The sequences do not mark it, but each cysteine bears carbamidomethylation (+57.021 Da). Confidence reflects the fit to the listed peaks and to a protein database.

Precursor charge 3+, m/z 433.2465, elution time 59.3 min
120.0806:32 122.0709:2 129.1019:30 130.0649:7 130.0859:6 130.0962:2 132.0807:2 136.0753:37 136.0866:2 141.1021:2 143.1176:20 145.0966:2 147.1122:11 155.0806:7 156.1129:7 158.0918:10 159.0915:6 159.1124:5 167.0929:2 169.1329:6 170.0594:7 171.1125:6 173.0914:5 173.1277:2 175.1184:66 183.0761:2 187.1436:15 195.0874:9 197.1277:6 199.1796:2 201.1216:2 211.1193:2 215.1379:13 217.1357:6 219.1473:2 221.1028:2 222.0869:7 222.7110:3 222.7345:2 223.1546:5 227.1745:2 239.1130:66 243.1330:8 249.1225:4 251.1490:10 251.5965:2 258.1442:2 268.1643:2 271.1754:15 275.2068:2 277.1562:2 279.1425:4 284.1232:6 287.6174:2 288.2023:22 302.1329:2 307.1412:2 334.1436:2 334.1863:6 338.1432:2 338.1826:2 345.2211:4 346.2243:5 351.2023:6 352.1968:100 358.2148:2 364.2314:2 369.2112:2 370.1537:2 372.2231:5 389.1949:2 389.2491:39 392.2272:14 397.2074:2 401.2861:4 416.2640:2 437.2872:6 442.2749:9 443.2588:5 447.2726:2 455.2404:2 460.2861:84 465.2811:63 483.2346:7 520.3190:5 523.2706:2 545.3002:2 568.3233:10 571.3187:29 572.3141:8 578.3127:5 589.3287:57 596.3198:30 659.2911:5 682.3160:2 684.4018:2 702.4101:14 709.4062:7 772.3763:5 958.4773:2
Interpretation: THLLMLEATIR (prob. 99%)
PTMs: none
Elemental formula: C57H100N16O16S
Error: -3.6 ppm
Bonds covered: 9 of 10
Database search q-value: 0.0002
Observed mass: 1296.718 Da
Order taken from the database: T1-H2
Interpreted peaks:
352.1968 b3
460.2861 y4
175.1184 y1
239.1130 b2
465.2811 b4
589.3287 y5
389.2491 y3
596.3198 b5
571.3187 y5-18
288.2023 y2
271.1754 y2-17
187.1436 internal TI-28
702.4101 y6
215.1379 internal TI
568.3233 a5
158.0918 y1-17
251.1490 internal HL
442.2749 y4-18
243.1330 internal LE
709.4062 b6
155.0806 internal AT-18
284.1232 internal EAT-18
334.1863 b3-18
197.1277 internal TI-18
437.2872 a4
173.0914 internal AT
223.1546 internal HL-28
372.2231 y3-17
578.3127 b5-18
443.2588 y4-17
211.1193 a2
227.1745 internal LL
447.2726 b4-18
145.0966 internal AT-28
302.1329 internal EAT
364.2314 internal HLL
455.2404 b8^2
358.2148 internal LLM
221.1028 b2-18
684.4018 y6-18
199.1796 internal LL-28

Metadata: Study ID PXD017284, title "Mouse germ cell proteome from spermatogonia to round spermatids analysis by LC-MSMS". Sample: Mus musculus. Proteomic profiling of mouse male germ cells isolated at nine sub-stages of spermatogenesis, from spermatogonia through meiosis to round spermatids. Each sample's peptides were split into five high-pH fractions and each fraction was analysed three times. Recorded for this sample: material: male germ cells; fraction: fraction 4. The peptides result from digestion with trypsin. Note that the data were acquired on Q Exactive HF with HCD fragmentation.